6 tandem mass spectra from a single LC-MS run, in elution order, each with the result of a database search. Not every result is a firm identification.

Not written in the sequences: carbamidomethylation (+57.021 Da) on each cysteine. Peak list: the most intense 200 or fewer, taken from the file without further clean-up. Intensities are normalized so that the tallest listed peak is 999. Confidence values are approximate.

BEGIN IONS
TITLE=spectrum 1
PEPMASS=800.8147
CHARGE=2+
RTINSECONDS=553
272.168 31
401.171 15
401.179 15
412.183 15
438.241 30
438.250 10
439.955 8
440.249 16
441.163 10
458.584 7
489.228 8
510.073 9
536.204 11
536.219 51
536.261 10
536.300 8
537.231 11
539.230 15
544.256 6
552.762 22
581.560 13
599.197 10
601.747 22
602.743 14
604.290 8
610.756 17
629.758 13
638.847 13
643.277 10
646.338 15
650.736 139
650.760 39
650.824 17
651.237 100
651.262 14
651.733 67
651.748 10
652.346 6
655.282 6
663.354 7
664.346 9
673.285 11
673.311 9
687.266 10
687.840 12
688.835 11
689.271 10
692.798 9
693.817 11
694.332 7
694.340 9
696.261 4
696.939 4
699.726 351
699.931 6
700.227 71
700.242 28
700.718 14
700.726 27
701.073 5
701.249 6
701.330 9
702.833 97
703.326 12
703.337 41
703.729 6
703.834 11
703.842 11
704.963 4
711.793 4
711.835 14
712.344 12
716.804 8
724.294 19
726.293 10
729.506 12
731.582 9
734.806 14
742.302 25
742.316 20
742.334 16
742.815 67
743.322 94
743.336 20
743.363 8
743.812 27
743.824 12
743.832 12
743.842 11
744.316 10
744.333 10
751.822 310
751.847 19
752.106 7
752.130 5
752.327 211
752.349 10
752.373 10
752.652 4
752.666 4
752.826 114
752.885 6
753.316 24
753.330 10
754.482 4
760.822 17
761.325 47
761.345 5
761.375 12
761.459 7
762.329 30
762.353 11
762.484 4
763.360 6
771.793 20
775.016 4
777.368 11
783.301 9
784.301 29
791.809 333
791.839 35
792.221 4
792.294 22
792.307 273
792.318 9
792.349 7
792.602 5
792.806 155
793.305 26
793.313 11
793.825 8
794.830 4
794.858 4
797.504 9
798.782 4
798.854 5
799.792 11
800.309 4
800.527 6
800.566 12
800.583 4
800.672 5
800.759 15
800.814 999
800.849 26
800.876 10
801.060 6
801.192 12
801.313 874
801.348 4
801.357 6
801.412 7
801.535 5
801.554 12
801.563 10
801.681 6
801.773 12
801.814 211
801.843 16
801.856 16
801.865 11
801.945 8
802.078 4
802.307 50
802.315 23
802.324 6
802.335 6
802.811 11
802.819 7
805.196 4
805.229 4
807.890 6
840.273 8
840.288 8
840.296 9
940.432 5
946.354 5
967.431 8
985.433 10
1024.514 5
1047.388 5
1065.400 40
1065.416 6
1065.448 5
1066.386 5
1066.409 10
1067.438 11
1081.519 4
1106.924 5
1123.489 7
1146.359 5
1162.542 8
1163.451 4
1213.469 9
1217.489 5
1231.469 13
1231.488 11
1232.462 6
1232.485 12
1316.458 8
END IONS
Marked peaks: 272.168 -> y2+, 536.219 -> y4+, 761.325 -> y6+, 401.179 -> b3+, 673.285 -> b6+, 840.288 -> b7+, 1065.400 -> b9+, 438.250 -> y4-H3PO4+, 663.354 -> y6-H3PO4+, 743.322 -> y6-H2O+, 1217.489 -> y11-H3PO4+, 441.163 -> b4-NH3+, 655.282 -> b6-H2O+, 742.316 -> b7-H3PO4+, 967.431 -> b9-H3PO4+, 1047.388 -> b9-H2O+, 1231.469 -> b11-H3PO4+, 751.822 -> p-H3PO4++, 791.809 -> p-H2O++, 792.294 -> p-NH3++, 1232.462 -> b11-H3PO4+ isotope
Putative IDs:
- ERDGQSS[Phospho]PQPS[Phospho]PR 90%

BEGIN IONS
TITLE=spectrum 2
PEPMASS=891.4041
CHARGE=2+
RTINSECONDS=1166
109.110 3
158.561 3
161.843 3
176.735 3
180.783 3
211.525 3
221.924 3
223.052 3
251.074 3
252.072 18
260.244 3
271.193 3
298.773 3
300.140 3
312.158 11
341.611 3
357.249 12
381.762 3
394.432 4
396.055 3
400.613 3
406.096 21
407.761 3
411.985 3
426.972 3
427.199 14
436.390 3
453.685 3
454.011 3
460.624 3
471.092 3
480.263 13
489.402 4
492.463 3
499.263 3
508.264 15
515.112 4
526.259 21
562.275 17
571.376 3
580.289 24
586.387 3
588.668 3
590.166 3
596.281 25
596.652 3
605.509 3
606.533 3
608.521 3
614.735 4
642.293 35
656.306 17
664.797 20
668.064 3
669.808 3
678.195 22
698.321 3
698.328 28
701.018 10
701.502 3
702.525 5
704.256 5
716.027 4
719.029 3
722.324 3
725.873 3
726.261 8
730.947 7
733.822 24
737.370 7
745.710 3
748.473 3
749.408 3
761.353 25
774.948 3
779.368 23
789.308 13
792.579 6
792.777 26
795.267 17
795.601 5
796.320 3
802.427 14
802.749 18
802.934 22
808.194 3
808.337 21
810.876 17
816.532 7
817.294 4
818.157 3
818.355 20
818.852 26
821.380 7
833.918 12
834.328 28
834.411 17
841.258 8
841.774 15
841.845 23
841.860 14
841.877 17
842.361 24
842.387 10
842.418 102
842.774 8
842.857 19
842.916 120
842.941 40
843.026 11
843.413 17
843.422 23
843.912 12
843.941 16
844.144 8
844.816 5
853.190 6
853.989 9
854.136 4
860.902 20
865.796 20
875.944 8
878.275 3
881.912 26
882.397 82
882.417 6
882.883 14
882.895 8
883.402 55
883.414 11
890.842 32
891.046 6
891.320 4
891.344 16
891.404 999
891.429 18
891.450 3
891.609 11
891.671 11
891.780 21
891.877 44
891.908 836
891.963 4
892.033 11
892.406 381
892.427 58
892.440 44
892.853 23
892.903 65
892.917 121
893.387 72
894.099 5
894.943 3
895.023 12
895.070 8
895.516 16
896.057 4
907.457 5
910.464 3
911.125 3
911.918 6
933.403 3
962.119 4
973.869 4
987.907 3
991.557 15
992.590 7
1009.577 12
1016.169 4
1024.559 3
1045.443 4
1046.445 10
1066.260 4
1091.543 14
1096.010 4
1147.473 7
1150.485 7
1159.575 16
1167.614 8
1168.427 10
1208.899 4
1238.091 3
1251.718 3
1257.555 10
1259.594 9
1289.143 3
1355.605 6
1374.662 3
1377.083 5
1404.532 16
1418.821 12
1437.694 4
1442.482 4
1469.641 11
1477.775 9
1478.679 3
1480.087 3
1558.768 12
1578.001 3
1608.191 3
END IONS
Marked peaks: 357.249 -> y3+, 737.370 -> y6+, 1355.605 -> y12+, 427.199 -> b4+, 526.259 -> b5+, 1045.443 -> b10+, 818.355 -> b15++, 991.557 -> y10-H3PO4+, 669.808 -> y12-NH3++, 779.368 -> b8-H3PO4+, 842.418 -> p-H3PO4++, 882.397 -> p-H2O++, 882.883 -> p-NH3++, 891.404 -> p++, 818.852 -> b15++ isotope, 842.916 -> p-H3PO4++ isotope, 843.413 -> p-H3PO4++ 2nd isotope, 843.912 -> p-H3PO4++ 3rd isotope, 882.895 -> p-H2O++ isotope
Putative IDs:
- HTTSVS[Phospho]PSPAGRS[Phospho]PLK 75%
- HTTSVSPS[Phospho]PAGRS[Phospho]PLK 10%
The site of the modification is ambiguous.

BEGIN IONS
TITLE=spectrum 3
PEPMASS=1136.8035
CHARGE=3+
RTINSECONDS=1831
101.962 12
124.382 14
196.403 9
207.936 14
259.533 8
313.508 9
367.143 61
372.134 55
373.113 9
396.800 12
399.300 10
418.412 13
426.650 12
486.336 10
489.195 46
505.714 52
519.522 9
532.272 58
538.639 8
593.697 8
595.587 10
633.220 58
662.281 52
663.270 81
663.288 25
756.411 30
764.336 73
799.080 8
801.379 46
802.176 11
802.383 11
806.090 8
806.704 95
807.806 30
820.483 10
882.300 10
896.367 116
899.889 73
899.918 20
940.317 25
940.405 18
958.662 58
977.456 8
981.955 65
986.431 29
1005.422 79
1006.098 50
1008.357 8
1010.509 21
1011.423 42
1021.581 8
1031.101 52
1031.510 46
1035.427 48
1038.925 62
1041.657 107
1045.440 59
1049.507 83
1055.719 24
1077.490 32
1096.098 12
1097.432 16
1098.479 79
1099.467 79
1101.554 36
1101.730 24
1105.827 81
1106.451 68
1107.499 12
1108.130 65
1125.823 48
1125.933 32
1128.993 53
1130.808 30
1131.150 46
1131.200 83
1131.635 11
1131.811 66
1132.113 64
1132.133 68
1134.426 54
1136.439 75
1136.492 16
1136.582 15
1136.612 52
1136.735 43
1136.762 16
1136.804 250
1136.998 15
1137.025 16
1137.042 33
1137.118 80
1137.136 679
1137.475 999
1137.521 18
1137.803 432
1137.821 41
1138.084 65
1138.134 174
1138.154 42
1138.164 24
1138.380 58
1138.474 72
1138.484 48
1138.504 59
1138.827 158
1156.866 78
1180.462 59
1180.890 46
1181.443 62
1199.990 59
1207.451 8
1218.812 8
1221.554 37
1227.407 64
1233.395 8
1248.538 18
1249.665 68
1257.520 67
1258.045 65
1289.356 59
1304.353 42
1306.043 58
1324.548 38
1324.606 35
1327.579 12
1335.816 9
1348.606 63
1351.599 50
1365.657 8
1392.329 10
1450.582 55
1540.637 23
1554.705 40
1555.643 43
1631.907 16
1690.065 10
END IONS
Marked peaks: 896.367 -> y8+, 505.714 -> y9++, 1097.432 -> y10+, 662.281 -> y12++, 1180.462 -> y23++, 1049.507 -> b8+, 1221.554 -> b10+, 1199.990 -> b22++, 1045.440 -> y21-H3PO4++, 1031.510 -> b8-H2O+, 1130.808 -> p-H2O+++, 1136.804 -> p+++, 1131.150 -> p-H2O+++ isotope
Putative IDs:
- RVEELQYMGDESSANSSSDPESNPTS[Phospho]PMAGR 55%

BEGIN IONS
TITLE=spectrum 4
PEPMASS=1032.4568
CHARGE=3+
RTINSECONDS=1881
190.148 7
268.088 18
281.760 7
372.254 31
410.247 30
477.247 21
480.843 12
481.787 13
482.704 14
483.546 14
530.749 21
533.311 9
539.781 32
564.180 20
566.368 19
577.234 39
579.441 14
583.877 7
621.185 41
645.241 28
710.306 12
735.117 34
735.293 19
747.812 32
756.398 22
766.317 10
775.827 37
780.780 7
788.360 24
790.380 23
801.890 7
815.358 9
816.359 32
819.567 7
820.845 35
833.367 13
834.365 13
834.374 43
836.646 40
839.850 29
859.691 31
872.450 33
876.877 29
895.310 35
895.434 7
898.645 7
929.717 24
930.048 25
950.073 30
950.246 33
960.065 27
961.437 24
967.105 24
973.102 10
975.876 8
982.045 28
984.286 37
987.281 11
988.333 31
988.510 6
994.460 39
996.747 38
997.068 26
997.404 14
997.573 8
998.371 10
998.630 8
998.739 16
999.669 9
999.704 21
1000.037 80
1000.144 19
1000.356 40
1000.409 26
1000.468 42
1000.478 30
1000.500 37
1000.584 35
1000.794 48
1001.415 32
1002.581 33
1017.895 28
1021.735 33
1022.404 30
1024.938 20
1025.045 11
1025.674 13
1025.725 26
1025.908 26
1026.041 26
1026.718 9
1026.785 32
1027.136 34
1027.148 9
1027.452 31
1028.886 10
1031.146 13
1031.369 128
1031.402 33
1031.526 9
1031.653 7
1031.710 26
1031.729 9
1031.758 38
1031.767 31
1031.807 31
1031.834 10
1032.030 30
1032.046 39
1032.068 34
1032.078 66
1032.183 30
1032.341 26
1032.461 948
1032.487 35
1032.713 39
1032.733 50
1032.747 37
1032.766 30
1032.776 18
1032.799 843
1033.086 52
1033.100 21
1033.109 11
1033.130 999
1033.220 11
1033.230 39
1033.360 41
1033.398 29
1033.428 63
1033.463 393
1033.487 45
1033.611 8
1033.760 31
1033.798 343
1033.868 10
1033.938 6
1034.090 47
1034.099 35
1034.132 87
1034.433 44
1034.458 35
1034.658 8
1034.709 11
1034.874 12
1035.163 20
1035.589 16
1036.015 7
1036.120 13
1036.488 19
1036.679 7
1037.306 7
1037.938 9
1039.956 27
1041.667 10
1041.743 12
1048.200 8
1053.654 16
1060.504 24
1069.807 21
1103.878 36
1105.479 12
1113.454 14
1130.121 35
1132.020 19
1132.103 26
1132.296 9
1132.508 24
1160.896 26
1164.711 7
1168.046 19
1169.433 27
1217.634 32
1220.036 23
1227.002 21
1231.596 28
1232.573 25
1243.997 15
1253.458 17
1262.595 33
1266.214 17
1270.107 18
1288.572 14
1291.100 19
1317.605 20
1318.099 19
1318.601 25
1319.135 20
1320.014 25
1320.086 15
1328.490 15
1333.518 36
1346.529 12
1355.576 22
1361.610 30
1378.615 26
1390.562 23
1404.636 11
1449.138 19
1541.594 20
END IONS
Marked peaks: 372.254 -> y3+, 566.368 -> y5+, 790.380 -> y7+, 1039.956 -> y20++, 1132.020 -> y22++, 1317.605 -> y27++, 1404.636 -> y29++, 833.367 -> b10+, 815.358 -> b10-H2O+, 1026.785 -> p-NH3+++, 1032.461 -> p+++, 834.365 -> b10+ isotope, 1318.099 -> y27++ isotope, 1318.601 -> y27++ 2nd isotope
Putative IDs:
- AESSSGGGTVPSSAGILEQGPS[Phospho]PGDGS[Phospho]PPKPK 55%

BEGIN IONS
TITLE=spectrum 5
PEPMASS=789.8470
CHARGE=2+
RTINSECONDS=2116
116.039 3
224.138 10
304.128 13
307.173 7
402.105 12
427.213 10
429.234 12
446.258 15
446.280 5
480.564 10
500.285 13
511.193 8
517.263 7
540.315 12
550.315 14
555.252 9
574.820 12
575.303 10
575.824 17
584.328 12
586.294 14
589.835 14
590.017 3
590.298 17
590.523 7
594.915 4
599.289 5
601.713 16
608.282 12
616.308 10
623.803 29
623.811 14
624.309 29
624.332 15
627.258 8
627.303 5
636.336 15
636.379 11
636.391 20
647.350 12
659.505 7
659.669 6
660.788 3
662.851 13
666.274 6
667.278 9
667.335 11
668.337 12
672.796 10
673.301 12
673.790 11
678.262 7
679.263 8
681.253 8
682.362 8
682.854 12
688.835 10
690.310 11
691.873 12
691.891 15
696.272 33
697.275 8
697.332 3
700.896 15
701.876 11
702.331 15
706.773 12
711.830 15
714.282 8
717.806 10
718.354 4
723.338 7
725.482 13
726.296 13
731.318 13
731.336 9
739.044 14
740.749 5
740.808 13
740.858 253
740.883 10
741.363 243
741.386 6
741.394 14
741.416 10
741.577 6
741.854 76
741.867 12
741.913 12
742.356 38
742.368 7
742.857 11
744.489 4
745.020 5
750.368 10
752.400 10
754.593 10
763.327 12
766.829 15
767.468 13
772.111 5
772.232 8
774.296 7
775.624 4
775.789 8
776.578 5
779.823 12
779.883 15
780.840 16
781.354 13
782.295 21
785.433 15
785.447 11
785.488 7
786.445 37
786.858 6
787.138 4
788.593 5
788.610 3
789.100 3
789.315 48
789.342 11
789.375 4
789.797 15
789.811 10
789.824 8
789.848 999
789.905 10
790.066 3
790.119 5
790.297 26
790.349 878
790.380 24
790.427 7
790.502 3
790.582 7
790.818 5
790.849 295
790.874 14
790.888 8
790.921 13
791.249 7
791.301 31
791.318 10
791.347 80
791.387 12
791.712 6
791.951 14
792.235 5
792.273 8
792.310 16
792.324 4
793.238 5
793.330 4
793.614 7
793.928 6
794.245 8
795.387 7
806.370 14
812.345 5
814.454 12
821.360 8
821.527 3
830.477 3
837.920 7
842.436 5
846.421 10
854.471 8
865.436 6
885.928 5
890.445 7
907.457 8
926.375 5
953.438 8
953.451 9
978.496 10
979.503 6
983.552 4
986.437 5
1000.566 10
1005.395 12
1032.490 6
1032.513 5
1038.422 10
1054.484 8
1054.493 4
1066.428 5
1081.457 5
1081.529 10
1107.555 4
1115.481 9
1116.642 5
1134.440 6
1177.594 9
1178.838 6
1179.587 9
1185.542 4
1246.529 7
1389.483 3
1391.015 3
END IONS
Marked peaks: 446.258 -> y4+, 575.303 -> y5+, 785.447 -> y7+, 1177.594 -> y10+, 672.796 -> y11++, 402.105 -> b3+, 627.258 -> b5+, 794.245 -> b6+, 1246.529 -> b10+, 429.234 -> y4-NH3+, 854.471 -> y8-H3PO4+, 540.315 -> y10-H3PO4++, 623.811 -> y11-H3PO4++, 697.332 -> y12-H3PO4++, 304.128 -> b3-H3PO4+, 696.272 -> b6-H3PO4+, 793.330 -> b7-H3PO4+, 740.858 -> p-H3PO4++, 780.840 -> p-H2O++, 789.848 -> p++, 673.301 -> y11++ isotope, 697.275 -> b6-H3PO4+ isotope, 741.363 -> p-H3PO4++ isotope
Putative IDs:
- SFS[Phospho]PKS[Phospho]PLELGEK 98%

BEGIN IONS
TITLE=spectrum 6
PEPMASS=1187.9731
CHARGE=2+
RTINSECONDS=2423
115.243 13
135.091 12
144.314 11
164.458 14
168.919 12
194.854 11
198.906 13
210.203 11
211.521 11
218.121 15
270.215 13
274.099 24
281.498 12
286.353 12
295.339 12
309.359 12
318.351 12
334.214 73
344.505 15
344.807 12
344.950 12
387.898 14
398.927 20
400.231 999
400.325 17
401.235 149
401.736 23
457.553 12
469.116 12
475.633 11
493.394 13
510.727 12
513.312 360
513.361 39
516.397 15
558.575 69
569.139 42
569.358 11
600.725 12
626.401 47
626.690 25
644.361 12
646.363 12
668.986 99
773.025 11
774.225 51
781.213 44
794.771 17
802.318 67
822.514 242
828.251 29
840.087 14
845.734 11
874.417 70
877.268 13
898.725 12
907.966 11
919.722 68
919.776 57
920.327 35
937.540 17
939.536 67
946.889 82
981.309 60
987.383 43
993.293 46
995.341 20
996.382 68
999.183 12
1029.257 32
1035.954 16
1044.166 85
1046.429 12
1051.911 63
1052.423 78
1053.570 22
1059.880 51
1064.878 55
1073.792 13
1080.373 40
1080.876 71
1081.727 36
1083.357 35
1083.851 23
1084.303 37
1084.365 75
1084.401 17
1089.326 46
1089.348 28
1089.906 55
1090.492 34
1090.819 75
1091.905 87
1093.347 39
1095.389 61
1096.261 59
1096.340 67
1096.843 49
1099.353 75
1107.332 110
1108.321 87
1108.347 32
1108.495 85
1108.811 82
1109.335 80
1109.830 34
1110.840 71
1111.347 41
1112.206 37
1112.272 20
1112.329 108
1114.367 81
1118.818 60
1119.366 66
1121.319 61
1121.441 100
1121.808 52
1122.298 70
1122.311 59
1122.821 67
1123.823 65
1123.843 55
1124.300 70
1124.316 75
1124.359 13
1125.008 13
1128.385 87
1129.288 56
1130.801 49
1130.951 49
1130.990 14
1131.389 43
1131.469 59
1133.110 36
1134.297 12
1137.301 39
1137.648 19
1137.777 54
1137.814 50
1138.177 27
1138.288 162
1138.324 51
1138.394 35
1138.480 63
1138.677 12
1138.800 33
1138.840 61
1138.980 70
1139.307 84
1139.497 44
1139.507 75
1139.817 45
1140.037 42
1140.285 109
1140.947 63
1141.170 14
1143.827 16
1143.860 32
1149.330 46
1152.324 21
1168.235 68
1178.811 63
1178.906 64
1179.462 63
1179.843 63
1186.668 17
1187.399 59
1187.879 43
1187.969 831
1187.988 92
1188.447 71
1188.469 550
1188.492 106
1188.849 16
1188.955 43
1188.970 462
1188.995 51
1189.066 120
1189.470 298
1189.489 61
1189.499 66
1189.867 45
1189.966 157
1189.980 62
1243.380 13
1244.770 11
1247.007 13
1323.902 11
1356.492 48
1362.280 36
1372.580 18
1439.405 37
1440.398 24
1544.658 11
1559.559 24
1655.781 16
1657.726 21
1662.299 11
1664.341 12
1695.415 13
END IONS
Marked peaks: 400.231 -> y4+, 513.312 -> y5+, 626.401 -> y6+, 822.514 -> y8+, 937.540 -> y9+, 274.099 -> b3+, 1121.441 -> y20-H2O++, 1179.462 -> p-NH3++, 1187.969 -> p++, 401.235 -> y4+ isotope, 1188.469 -> p++ isotope
Putative IDs:
- DSALQDT[Phospho]DDS[Phospho]DDDPVLIPGAR 55%
- DS[Phospho]ALQDTDDS[Phospho]DDDPVLIPGAR 20%
- DS[Phospho]ALQDT[Phospho]DDSDDDPVLIPGAR 10%
The site of the modification is ambiguous.

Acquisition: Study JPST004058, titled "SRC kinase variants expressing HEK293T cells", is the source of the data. Organism of origin: Homo sapiens. Experimental condition: strain: HEK293T; material: cell lysate; extract: TiO2 phosphopeptide enrichment; genotype: GFP only (control). Cleaved with trypsin.